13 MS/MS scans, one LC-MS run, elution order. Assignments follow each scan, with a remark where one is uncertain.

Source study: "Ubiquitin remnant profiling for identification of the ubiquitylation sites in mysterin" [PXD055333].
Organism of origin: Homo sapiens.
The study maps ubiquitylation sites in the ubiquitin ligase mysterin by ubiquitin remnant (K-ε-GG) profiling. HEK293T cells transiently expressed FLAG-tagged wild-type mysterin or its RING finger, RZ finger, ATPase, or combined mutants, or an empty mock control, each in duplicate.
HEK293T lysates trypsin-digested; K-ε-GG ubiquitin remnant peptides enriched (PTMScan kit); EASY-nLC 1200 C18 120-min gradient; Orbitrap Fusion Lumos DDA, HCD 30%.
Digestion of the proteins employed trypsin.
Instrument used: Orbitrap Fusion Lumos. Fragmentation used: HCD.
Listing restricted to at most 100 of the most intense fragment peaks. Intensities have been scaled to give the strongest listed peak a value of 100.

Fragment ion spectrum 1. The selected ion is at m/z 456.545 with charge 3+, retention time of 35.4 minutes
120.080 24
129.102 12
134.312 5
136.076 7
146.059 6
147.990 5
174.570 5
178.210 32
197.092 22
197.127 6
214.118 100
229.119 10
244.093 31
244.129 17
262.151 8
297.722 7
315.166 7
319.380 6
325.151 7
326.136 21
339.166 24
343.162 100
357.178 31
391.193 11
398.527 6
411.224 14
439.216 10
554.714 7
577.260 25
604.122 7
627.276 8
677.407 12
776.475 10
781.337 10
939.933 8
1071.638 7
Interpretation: K(gg)DTQGFGEESR [90%]
Share of listed intensity explained: 14%
From protein: Small integral membrane protein 7 (SMIM7, Q9BQ49)
Residues: 26-36
Organism: Homo sapiens
Observed mass: 1366.613 Da
Labelled peaks: {"120.08": "imm F", "262.15": "y2", "391.19": "y3", "577.26": "y5", "627.28": "b5-NH3", "781.34": "y7"}

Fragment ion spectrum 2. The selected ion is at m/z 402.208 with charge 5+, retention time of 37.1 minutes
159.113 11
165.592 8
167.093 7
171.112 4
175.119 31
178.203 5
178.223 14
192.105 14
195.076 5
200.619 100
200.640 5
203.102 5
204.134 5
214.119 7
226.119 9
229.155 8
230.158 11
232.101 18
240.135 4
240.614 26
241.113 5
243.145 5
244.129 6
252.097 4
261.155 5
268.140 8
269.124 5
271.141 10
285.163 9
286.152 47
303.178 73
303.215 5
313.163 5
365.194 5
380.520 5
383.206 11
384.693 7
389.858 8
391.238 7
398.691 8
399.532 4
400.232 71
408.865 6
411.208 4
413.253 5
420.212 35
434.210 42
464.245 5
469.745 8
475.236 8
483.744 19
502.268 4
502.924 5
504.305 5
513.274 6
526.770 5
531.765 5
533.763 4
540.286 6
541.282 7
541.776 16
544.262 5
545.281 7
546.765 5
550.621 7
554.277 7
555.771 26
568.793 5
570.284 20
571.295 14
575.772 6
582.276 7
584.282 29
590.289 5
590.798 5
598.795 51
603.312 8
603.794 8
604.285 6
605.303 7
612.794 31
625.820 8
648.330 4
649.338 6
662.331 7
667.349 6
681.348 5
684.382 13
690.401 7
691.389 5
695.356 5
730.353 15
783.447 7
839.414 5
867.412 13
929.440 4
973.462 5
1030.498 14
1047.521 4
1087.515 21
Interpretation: DK(gg)ADRTQTGHVLGNPQR [99%]
Share of listed intensity explained: 43%
From protein: E3 ubiquitin-protein ligase RNF213 (RNF213, Q63HN8)
Residues: 4548-4564
Organism: Homo sapiens
Observed mass: 2006.004 Da
Labelled peaks: {"171.11": "LG internal", "175.12": "y1", "192.11": "y3-NH3^2", "200.62": "y3^2", "226.12": "PQ internal", "269.12": "GNP internal", "286.15": "y5^2", "303.18": "y2", "383.21": "y3-NH3", "400.23": "y3", "408.87": "b10^3", "544.26": "b9^2", "550.62": "y15^3", "554.28": "y5-NH3", "571.30": "y5", "603.79": "b10-H2O^2", "604.29": "b10-NH3^2", "612.79": "b10^2", "662.33": "b11^2", "667.35": "y6-NH3", "684.38": "y6", "783.45": "y7", "929.44": "b7", "1030.50": "b8", "1087.52": "b9"}

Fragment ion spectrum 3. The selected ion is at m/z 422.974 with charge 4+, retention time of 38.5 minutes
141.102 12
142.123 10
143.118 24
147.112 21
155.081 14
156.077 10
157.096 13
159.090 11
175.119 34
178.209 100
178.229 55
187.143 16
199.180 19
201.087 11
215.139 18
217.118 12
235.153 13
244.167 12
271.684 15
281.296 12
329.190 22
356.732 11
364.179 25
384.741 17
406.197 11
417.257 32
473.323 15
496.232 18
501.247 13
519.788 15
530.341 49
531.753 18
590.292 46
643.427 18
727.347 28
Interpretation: LTK(gg)AVATYHANTER [90%]
Share of listed intensity explained: 28%
From protein: SWI/SNF-related matrix-associated actin-dependent regulator of chromatin subfamily A member 4 (SMARCA4, P51532)
Residues: 500-513
Organism: Homo sapiens
Observed mass: 1687.867 Da
Labelled peaks: {"175.12": "y1", "187.14": "a2", "215.14": "b2", "364.18": "y6^2", "496.23": "y8^2", "501.25": "y4-H2O", "531.75": "y9^2", "590.29": "y5", "727.35": "y6"}

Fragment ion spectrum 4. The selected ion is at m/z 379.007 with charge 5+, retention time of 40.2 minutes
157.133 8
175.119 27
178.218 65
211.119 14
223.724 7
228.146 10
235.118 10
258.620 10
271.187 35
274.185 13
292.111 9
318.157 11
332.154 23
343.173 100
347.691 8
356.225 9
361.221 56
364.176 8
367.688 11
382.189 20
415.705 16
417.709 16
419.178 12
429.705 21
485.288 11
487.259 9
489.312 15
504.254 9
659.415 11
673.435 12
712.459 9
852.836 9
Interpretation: ARDPHSGHFVALK(gg)SVR [90%]
Share of listed intensity explained: 42%
From protein: Cyclin-dependent kinase 4 (CDK4, P11802)
Residues: 23-38
Organism: Homo sapiens
Observed mass: 1889.999 Da
Labelled peaks: {"175.12": "y1", "211.12": "b2-NH3", "228.15": "b2", "274.19": "y2", "343.17": "b3", "361.22": "y3", "419.18": "HSGH internal", "429.71": "b8^2"}

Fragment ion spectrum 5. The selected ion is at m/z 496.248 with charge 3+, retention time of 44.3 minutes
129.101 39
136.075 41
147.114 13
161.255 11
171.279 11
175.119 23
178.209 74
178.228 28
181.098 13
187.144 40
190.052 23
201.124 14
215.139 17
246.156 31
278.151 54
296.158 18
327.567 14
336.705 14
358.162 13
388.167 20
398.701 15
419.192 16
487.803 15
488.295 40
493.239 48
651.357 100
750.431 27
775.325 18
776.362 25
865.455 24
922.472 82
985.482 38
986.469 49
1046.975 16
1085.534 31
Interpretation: VGSGTYGDVYK(gg)AR [99%]
Share of listed intensity explained: 41%
From protein: Mitogen-activated protein kinase kinase kinase kinase 5 (MAP4K5, Q9Y4K4)
Residues: 26-38
Organism: Homo sapiens
Observed mass: 1485.722 Da
Labelled peaks: {"129.10": "a2", "136.08": "imm Y", "175.12": "y1", "246.16": "y2", "488.30": "y3", "651.36": "y4", "750.43": "y5", "865.46": "y6", "922.47": "y7", "1085.53": "y8"}

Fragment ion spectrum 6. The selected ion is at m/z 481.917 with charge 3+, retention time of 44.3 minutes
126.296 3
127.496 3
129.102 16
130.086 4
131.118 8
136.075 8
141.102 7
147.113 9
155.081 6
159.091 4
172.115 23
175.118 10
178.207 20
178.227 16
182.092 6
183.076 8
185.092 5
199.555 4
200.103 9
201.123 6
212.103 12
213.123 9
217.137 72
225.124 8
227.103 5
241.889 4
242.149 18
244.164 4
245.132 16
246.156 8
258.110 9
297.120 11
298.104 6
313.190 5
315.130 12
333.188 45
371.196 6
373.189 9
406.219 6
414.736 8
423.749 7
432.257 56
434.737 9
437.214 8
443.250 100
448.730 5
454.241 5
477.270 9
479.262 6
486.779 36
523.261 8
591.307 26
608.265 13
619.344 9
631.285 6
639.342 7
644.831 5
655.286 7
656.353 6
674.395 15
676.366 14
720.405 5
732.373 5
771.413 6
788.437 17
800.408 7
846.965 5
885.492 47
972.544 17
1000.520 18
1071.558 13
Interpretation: MLQADPNK(gg)VSAR [99%]
Share of listed intensity explained: 56%
From protein: RNA-splicing ligase RtcB homolog (RTCB, Q9Y3I0)
Residues: 199-210
Organism: Homo sapiens
Observed mass: 1442.729 Da
Labelled peaks: {"175.12": "y1", "200.10": "QA internal", "212.10": "PN internal", "217.14": "a2", "242.15": "LQ internal", "245.13": "b2", "246.16": "y2", "313.19": "LQA internal", "315.13": "QAD internal", "333.19": "y3", "373.19": "b3", "432.26": "y4", "434.74": "y7-NH3^2", "443.25": "y7^2", "454.24": "PNK(gg) internal", "591.31": "y10-H2O^2", "674.40": "y5", "771.41": "y6-NH3", "788.44": "y6", "885.49": "y7", "1000.52": "y8", "1071.56": "y9"}

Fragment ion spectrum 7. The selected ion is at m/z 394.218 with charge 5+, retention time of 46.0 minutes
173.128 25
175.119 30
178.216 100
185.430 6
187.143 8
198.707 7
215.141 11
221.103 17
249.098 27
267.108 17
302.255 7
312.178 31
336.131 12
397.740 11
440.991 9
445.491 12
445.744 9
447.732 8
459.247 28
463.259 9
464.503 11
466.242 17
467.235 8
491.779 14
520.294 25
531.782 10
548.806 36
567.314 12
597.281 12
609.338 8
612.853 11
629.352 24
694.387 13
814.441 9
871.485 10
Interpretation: LEHSLYKPQK(gg)GLFHR [95%]
Share of listed intensity explained: 34%
From protein: BRCA1-A complex subunit Abraxas 1 (ABRAXAS1, Q6UWZ7)
Residues: 149-163
Organism: Homo sapiens
Observed mass: 1966.054 Da
Labelled peaks: {"175.12": "y1", "215.14": "a2", "312.18": "y2", "459.25": "y3", "463.26": "y10^3", "548.81": "y8^2", "612.85": "y9^2", "629.35": "y5", "694.39": "y10^2", "871.49": "y6"}

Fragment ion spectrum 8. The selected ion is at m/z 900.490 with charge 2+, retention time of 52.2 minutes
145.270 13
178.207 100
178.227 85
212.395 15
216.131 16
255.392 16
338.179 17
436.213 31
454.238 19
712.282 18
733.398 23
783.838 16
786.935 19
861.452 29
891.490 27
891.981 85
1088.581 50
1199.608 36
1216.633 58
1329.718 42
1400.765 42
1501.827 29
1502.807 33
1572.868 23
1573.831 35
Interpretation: QVATALQNLQTK(gg)TNR [99%]
Share of listed intensity explained: 55%
From protein: Vinculin (VCL, P18206)
Residues: 465-479
Organism: Homo sapiens
Observed mass: 1798.965 Da
Labelled peaks: {"454.24": "b5-NH3", "733.40": "y5", "786.94": "y13^2", "861.45": "y6", "891.49": "p-H2O^2", "891.98": "p-NH3^2", "1088.58": "y8", "1199.61": "y9-NH3", "1216.63": "y9", "1329.72": "y10", "1400.77": "y11", "1501.83": "y12", "1572.87": "y13"}

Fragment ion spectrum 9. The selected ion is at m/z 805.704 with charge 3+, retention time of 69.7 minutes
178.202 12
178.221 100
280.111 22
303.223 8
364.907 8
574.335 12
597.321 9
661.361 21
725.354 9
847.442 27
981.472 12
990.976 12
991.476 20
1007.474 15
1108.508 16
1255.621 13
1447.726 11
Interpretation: C(cam)FQPK(gg)QEGAFTC(cam)WSAVTGAR [90%]
Share of listed intensity explained: 41%
From protein: DNA-(apurinic or apyrimidinic site) endonuclease 2 (APEX2, Q9UBZ4)
Residues: 249-268
Organism: Homo sapiens
Observed mass: 2414.090 Da
Labelled peaks: {"280.11": "a2", "574.34": "y6", "661.36": "y7", "725.35": "PK(gg)QEGA internal", "847.44": "y8", "981.47": "y17-H2O^2", "1007.47": "y9", "1108.51": "y10"}

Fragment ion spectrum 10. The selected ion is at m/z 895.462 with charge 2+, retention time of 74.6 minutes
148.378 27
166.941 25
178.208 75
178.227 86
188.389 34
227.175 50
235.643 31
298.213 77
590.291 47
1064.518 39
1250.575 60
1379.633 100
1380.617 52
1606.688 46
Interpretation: ILALEADMTK(gg)WEQK [90%]
Share of listed intensity explained: 50%
Observed mass: 1788.909 Da
Labelled peaks: {"227.18": "b2", "298.21": "b3", "590.29": "y4", "1064.52": "y7", "1250.58": "y9", "1379.63": "y10"}

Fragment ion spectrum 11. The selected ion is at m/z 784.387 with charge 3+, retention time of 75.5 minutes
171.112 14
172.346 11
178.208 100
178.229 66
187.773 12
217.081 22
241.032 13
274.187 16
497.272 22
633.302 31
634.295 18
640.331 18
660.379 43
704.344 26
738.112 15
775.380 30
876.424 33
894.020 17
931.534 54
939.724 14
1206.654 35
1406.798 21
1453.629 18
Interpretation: APTNIVYK(gg)IDDMTAAPM(ox)DVR [90%]
Share of listed intensity explained: 24%
From protein: Replication protein A 32 kDa subunit (RPA2, P15927)
Residues: 86-105
Organism: Homo sapiens
Observed mass: 2350.139 Da
Labelled peaks: {"274.19": "y2", "497.27": "b5", "633.30": "y5", "704.34": "y6", "775.38": "y7", "876.42": "y8"}

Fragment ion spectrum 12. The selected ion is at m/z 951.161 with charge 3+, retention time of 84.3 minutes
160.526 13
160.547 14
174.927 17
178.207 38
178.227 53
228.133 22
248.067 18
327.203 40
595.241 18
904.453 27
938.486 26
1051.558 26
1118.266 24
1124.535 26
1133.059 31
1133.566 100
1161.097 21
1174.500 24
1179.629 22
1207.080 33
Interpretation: IVNLFPQC(cam)TK(gg)DEIQIYQSNLSVK [60%]
Observed mass: 2850.461 Da
Labelled peaks: {"327.20": "b3", "938.49": "y8", "1051.56": "y9", "1124.54": "y18-NH3^2", "1133.06": "y18^2", "1179.63": "y10"}

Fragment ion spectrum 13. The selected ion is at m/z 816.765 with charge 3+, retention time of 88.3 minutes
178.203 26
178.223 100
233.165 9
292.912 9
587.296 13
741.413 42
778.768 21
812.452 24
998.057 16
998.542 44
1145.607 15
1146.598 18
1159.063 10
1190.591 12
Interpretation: ESKK(gg)EDLVFIFWAPESAPLK [45%]; ESK(gg)KEDLVFIFWAPESAPLK [45%]
Too few site-determining ions to place the modification firmly.
Observed mass: 2447.273 Da
Labelled peaks, taking the likeliest candidate: {"587.30": "b9-NH3^2", "741.41": "y7", "812.45": "y8", "998.54": "y9", "1145.61": "y10", "1190.59": "b9"}